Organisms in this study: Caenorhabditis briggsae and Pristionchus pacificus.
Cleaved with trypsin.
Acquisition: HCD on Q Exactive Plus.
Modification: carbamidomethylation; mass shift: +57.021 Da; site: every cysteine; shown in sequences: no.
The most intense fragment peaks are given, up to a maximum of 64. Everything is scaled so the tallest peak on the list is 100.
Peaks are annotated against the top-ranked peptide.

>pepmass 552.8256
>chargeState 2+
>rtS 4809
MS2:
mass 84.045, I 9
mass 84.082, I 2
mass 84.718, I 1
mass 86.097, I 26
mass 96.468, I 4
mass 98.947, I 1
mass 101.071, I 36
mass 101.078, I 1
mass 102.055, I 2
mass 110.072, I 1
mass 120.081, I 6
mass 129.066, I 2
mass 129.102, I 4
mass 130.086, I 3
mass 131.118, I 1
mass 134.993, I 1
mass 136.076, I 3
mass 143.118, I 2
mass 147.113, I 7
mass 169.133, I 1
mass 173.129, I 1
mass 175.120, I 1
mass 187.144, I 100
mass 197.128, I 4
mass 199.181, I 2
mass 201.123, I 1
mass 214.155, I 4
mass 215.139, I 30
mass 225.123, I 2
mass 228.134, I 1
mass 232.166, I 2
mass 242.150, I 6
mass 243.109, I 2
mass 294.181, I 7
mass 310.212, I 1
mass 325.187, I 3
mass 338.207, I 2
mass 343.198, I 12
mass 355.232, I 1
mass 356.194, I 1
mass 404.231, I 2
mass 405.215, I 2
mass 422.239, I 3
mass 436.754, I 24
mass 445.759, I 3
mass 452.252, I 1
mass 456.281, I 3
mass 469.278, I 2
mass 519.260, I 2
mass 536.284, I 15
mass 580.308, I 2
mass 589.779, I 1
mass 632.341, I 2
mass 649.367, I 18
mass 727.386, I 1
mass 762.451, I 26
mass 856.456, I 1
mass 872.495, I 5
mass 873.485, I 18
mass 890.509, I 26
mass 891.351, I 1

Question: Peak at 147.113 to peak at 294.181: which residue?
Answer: The spacing comes out at 147.068. That corresponds to phenylalanine (F), residue mass 147.068.

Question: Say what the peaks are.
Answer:
- 84.045: imm. Q-NH3
- 84.082: imm. K-NH3
- 86.097: imm. L/I
- 101.071: imm. Q
- 120.081: imm. F
- 129.102: y1-H2O
- 130.086: y1-NH3
- 147.113: y1
- 187.144: a2
- 197.128: b2-H2O
- 214.155: int(LQ-CO)
- 215.139: b2
- 228.134: int(LN)
- 242.150: int(LQ)
- 243.109: int(NQ)
- 294.181: y2
- 325.187: y5^2
- 343.198: b3
- 355.232: int(LQL)
- 356.194: int(LNQ)
- 404.231: y3-H2O
- 405.215: y3-NH3
- 422.239: y3
- 445.759: y7^2
- 456.281: b4
- 469.278: int(QLLN)
- 519.260: y4-NH3
- 536.284: y4
- 632.341: y5-NH3
- 649.367: y5
- 762.451: y6
- 873.485: y7-NH3
- 890.509: y7

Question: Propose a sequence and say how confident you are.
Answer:
1. TLQLLNQFK	very strong